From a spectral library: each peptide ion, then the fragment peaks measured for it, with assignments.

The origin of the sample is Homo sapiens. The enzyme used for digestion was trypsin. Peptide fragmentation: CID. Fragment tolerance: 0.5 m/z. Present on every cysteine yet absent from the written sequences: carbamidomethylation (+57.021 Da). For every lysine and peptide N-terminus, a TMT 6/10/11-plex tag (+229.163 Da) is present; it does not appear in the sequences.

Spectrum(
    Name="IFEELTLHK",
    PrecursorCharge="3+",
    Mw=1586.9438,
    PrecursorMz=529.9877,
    mz=np.array([230.29, 257.31, 313.91, 324.25, 364.25, 376.25, 377.30, 386.29, 405.29, 412.01, 420.92, 458.88, 467.54, 473.02, 476.13, 478.40, 481.94, 485.43, 487.47, 490.35, 495.31, 501.31, 502.28, 505.33, 509.46, 512.27, 513.29, 514.42, 515.43, 518.03, 521.14, 523.37, 524.06, 569.41, 601.30, 602.23, 606.72, 607.38, 614.32, 615.67, 619.24, 623.43, 626.35, 698.34, 699.33, 715.73, 716.72, 717.62, 727.44, 740.96, 748.33, 749.42, 750.51, 761.36, 762.16, 861.44, 862.47, 944.48, 945.66, 962.48, 963.75, 1057.61, 1058.62, 1075.65]),
    h=np.array([13, 50, 17, 25, 11, 60, 9, 8, 25, 6, 27, 4, 6, 33, 7, 5, 19, 14, 4, 5, 9, 6, 5, 5, 19, 4, 100, 17, 55, 12, 14, 4, 63, 4, 9, 4, 12, 9, 6, 10, 12, 7, 15, 7, 7, 11, 10, 5, 8, 5, 34, 14, 5, 6, 4, 17, 6, 17, 7, 18, 8, 10, 5, 10]),
    label=["", "y2^2+", "y3^2+", "", "y4^2+", "y1", "y1 isotope", "", "", "", "y5^2+", "", "", "b6-H2O^2+", "", "", "b6^2+", "y6^2+", "", "b2", "y2-H2O", "", "", "", "", "", "y2", "y2 isotope", "", "", "", "", "precursor-H2O^3+", "", "b3-H2O", "b3-H2O isotope", "b8^2+", "", "y8-H2O^2+", "", "b3", "y8^2+", "y3", "", "", "", "", "", "y4", "", "b4", "b4 isotope", "", "", "", "b5", "b5 isotope", "b6-H2O", "b6-H2O isotope", "b6", "", "", "", "b7"]
)
ID confidence: 99%

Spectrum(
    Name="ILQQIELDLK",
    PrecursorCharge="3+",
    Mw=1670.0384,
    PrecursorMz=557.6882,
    mz=np.array([229.23, 230.23, 243.18, 292.72, 340.21, 342.32, 343.34, 350.44, 356.77, 358.27, 359.38, 371.12, 375.15, 376.27, 377.29, 390.87, 399.41, 404.70, 413.42, 414.80, 423.94, 456.26, 463.78, 469.44, 471.36, 477.32, 477.96, 480.41, 489.35, 490.41, 525.71, 534.48, 535.69, 544.33, 546.02, 582.41, 583.31, 584.35, 586.35, 591.98, 593.03, 599.53, 603.41, 604.31, 605.22, 606.03, 634.49, 639.70, 648.54, 699.50, 712.48, 713.49, 714.37, 717.47, 718.52, 727.17, 825.73, 828.38, 846.42, 847.47, 954.58, 955.52, 1182.62, 1183.80]),
    h=np.array([2, 2, 3, 2, 3, 2, 2, 2, 8, 9, 7, 1, 3, 100, 12, 2, 5, 1, 41, 3, 5, 2, 1, 2, 7, 4, 92, 3, 38, 6, 1, 91, 2, 1, 7, 1, 2, 6, 8, 70, 2, 3, 2, 46, 10, 2, 2, 1, 75, 3, 16, 4, 3, 16, 4, 2, 23, 3, 9, 3, 18, 8, 6, 6]),
    label=["", "", "", "", "", "", "", "", "b4^2+", "y1-H2O", "", "", "", "y1", "y1 isotope", "", "", "", "b5^2+", "y5-H2O^2+", "y5^2+", "b2", "", "", "", "", "b6^2+", "y6^2+", "y2", "y2 isotope", "", "b7^2+", "", "", "", "", "", "b3", "y3-H2O", "b8^2+", "", "y8-H2O^2+", "", "y3", "y3 isotope", "", "", "", "b9^2+", "y4-H2O", "b4", "b4 isotope", "", "y4", "y4 isotope", "", "b5", "", "y5", "y5 isotope", "b6", "b6 isotope", "b8", ""]
)
ID confidence: 99%